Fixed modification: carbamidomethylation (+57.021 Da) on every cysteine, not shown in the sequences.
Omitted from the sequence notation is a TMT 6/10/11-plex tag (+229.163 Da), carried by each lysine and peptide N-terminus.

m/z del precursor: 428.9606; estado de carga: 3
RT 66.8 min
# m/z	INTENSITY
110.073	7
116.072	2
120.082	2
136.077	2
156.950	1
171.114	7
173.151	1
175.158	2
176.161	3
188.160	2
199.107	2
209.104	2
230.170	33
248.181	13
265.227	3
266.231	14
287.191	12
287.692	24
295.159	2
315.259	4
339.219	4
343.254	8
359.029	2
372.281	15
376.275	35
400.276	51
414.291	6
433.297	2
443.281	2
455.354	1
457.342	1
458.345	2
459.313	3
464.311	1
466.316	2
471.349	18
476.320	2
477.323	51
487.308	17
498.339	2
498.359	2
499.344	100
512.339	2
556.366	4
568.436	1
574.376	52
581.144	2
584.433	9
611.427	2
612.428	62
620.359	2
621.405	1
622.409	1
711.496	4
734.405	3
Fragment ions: 171.11: int PT-28 | 199.11: int PT | 230.17: intact tag | 287.19: b1 | 287.69: y3^2+ | 372.28: a2 | 376.28: y1 | 400.28: b2 | 459.31: y2-18 | 471.35: a3 | 477.32: y2 | 499.34: b3 | 556.37: y3-18 | 574.38: y3 | 584.43: a4 | 612.43: b4 | 711.50: b5
Sequences that fit:
1. GLVLVPTK | 0.99
Mods: only the fixed ones; Molecular formula: C55[13C]8H111N11[15N]2O14; Mass error: +1.3 ppm; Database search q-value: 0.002; Source protein: Probable ATP-dependent RNA helicase DDX56 (Ddx56, Q9D0R4); Residues: 85-92; Observed mass: 1283.860 Da

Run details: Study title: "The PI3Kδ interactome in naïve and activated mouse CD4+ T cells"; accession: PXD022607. The sample was sourced from Mus musculus. Recorded for this sample: material: CD4+ T cell blasts; extract: streptavidin affinity purification; mixed: p110δ-AviTag vs control pull-down, unstimulated vs TCR-stimulated. Proteins were cut into peptides with trypsin. Fragmentation was carried out by HCD, with Q Exactive Plus as the instrument.